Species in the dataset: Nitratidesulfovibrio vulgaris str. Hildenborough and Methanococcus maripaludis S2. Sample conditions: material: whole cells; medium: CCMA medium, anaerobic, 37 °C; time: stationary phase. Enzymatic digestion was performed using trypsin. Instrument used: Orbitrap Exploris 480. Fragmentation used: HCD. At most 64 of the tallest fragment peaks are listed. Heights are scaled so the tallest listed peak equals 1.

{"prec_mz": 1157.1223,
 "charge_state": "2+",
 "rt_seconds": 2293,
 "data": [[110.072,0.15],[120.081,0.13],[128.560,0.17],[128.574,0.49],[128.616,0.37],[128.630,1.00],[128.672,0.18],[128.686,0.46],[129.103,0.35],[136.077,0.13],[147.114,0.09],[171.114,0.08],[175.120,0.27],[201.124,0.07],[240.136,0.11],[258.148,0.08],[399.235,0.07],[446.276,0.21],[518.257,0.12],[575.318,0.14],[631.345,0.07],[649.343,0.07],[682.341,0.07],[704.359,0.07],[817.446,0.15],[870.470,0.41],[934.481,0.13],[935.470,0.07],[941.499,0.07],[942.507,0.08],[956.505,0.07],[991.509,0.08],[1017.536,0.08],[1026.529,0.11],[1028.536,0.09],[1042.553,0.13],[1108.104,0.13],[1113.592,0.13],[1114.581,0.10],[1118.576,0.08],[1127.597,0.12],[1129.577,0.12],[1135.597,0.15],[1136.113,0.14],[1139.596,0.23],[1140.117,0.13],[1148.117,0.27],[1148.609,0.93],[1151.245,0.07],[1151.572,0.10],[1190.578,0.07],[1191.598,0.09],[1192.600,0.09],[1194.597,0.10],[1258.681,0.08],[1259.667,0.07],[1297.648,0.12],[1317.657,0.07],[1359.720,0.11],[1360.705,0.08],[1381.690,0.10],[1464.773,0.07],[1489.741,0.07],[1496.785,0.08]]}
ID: LREYVGHVTGLAAEIEELASR
Chance of being right: 0.99
Other candidates: none
Elemental formula: C101H165N29O33 | Matched intensity: 31% | Bond coverage: 10 of 20 | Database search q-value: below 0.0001 | Protein match: Phosphoenolpyruvate synthase (DVU_1833, Q72B07) | Organism: Nitratidesulfovibrio vulgaris | Precursor neutral mass: 2312.230 Da
Explained peaks:
ion	m/z
y_1	175.120
y_4	446.276
y_5	575.318
y_6	704.359
y_7	817.446
y_9	1017.536
y_12	1258.681
y_13	1359.720
b_3	399.235
b_14	1496.785
b_17++	934.481
b_19++	1026.529
prec-H2O++	1148.117
prec-NH3++	1148.609
int. VTG-H2O	240.136
int. VTG	258.148
imm. H	110.072
imm. Y	136.077